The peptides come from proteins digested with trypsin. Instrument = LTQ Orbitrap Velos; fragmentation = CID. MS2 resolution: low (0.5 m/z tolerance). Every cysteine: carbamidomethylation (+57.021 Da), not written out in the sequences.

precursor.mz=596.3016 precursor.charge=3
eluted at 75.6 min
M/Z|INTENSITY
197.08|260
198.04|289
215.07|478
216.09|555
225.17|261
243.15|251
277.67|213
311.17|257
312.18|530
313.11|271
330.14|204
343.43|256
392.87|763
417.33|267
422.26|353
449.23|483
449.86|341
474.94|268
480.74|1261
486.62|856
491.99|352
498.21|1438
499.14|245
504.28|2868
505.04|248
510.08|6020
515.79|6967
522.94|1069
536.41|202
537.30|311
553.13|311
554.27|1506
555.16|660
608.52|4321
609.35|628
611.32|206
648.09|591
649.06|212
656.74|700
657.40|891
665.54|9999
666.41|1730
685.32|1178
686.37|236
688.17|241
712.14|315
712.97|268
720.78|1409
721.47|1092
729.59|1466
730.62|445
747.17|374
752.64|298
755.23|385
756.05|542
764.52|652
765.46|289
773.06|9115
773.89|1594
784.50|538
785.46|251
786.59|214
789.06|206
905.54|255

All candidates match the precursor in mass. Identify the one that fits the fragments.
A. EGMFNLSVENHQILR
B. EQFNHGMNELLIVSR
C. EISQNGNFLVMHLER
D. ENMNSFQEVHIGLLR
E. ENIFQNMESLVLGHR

C

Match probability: 99%
Fragment matches: y3 +LER = 417.33, y4 +H = 554.27, y5 +M = 685.32, y6 +V = 784.50, y7^2 +L = 449.23, y8^2 +F = 522.94, y10^2 +GN = 608.52, y11^2 +N = 665.54, y12^2 +Q = 729.59, y12^3 = 486.62, y13^2 +S = 773.06, y13^3 = 515.79, b2 +EI = 243.15, b3 +S = 330.14, y12-18^3 = 480.74, b3-18 = 312.18, b6-18 = 611.32, y12-18^2 or y12-17^2 = 720.78, y5 M+1 = 686.37, y6 M+1 = 785.46